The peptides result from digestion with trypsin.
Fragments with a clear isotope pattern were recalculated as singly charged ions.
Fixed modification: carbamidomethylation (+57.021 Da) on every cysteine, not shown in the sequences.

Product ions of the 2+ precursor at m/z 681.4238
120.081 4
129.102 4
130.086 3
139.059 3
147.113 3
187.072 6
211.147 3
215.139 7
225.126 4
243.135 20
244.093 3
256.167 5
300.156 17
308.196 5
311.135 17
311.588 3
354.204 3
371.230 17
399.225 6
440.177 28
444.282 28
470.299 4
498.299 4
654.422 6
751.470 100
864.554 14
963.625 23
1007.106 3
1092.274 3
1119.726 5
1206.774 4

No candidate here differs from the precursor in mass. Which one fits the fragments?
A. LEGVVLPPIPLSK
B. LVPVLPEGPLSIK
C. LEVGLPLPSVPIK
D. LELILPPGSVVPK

A
b and y ions matched in the spectrum: 11 for A, 1 for B, 5 for C and 3 for D.

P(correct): 0.99
Labelled peaks: [(147.113, "y1"), (444.282, "y4"), (654.422, "y6"), (751.470, "y7"), (864.554, "y8"), (963.625, "y9"), (1119.726, "y11"), (243.135, "b2"), (300.156, "b3"), (399.225, "b4"), (498.299, "b5"), (129.102, "y1-H2O"), (130.086, "y1-NH3"), (225.126, "b2-H2O"), (215.139, "a2"), (371.230, "a4"), (470.299, "a5"), (187.072, "internal-EG"), (256.167, "internal-GVV"), (308.196, "internal-LPP")]